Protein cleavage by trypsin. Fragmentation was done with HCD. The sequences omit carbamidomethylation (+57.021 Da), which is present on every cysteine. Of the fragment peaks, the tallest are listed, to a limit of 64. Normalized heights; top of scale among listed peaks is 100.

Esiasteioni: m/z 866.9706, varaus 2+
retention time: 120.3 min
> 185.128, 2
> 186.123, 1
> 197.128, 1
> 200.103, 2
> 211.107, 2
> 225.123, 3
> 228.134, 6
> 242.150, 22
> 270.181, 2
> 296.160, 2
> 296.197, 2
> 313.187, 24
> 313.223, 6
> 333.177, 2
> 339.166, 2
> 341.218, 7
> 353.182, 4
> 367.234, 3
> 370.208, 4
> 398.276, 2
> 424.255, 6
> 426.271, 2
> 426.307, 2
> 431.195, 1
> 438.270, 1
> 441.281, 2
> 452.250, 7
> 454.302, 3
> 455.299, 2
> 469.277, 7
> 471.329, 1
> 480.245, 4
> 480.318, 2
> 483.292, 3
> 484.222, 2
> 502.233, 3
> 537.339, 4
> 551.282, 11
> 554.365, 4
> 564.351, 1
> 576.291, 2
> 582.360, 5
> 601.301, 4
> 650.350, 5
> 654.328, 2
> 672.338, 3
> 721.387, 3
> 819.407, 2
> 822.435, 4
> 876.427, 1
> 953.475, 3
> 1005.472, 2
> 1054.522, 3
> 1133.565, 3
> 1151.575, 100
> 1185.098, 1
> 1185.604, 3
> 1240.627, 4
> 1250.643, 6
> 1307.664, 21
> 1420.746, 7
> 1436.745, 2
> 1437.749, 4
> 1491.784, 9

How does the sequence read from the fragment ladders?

The precursor ion at m/z 866.9706 carries charge 2+, so its neutral mass is 1731.927 Da.

In the y series, reading runs from the C-terminus and begins at water plus a proton (19.018):
y? 333.177: +314.159 = a gap consistent with K + W
y? 480.245: +147.068 = F
y? 551.282: +71.037 = A
y? 650.350: +99.068 = V
y? 721.387: +71.037 = A
y? 822.435: +101.048 = T
y? 953.475: +131.040 = M
y? 1054.522: +101.047 = T
y? 1151.575: +97.053 = P
y? 1250.643: +99.068 = V
y? 1307.664: +57.021 = G
y? 1420.746: +113.082 = L/I
y? 1491.784: +71.038 = A
Delta mass, final y ion to intact peptide (MH+): 241.15 = a gap consistent with L/I + Q

b ions: N-terminus first, starting mass one proton (1.007):
b2 242.150: +241.143 = a gap consistent with L/I + Q
b3 313.187: +71.037 = A
b4 426.271: +113.084 = L/I
b5 483.292: +57.021 = G
b6 582.360: +99.068 = V

That gives [241.143]ALGVPTMTAVAF[314.159]; these steps do not settle the rest. L = Leu or Ile.

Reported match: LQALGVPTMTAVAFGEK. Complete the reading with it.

- LQ: calculated 241.143, observed 241.143
- GEK: calculated 314.159, observed 314.159
Calculated mass 1731.923 Da; observed 1731.927 Da.

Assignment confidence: 0.99
Fragment annotation: 185.128: internal AL, 197.128: internal VP, 200.103: internal QA, 225.123: b2-NH3, 242.150: b2, 270.181: internal LGV, 296.160: b3-NH3, 313.187: b3, 333.177: y3, 341.218: internal ALGV, 367.234: internal LGVP, 370.208: internal QALG, 398.276: a4, 426.271: b4, 431.195: internal PTMT, 455.299: a5, 480.245: y4, 483.292: b5, 502.233: internal PTMTA, 551.282: y5, 554.365: a6, 564.351: b6-H2O, 576.291: y11++, 582.360: b6, 601.301: internal PTMTAV, 650.350: y6, 721.387: y7, 822.435: y8, 953.475: y9, 1054.522: y10, 1133.565: y11-H2O, 1151.575: y11, 1250.643: y12, 1307.664: y13, 1420.746: y14, 1491.784: y15